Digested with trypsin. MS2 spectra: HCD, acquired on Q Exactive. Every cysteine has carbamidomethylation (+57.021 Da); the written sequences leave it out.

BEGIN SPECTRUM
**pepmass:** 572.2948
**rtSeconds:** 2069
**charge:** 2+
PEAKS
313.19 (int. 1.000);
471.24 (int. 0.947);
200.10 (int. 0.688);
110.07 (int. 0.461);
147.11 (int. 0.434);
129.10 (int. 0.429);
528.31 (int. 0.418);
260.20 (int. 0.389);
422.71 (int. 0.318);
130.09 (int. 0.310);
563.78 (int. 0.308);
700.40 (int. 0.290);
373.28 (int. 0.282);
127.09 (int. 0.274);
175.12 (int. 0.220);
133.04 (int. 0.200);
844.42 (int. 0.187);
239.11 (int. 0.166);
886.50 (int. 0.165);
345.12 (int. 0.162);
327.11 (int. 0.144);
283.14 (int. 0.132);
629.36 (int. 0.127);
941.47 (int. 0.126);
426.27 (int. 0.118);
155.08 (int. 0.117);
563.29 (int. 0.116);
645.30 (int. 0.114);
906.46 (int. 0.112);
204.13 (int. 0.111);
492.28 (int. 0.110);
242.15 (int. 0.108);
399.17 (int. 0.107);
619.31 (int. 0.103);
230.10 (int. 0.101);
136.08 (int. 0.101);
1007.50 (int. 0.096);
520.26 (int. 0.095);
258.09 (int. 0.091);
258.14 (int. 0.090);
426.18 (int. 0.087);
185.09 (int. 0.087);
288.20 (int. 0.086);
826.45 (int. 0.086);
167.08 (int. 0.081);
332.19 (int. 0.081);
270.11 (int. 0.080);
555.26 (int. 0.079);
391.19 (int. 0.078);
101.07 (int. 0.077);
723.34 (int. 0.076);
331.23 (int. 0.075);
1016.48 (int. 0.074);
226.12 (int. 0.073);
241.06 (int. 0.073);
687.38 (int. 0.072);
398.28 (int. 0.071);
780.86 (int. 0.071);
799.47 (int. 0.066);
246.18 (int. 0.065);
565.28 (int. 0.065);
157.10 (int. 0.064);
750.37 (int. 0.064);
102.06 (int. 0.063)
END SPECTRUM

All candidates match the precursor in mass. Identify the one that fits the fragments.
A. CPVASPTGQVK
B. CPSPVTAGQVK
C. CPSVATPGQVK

The peptide is CPSVATPGQVK (C). Totals of matched b and y ions: 6 for A, 7 for B and 10 for C.

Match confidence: very strong
Labelled peaks: 147.11 is y1, 129.10 is y1-H2O, 528.31 is y5, 130.09 is y1-NH3, 563.78 is precursor-NH3^2, 700.40 is y7, 133.04 is a1, 886.50 is y9, 345.12 is b3, 327.11 is b3-H2O, 283.14 is internal PGQ, 629.36 is y6, 563.29 is precursor-H2O^2, 492.28 is y10^2, 230.10 is a2, 258.09 is b2, 258.14 is internal SVA, 426.18 is b4-H2O, 101.07 is Imm-Q, 799.47 is y8, 246.18 is y2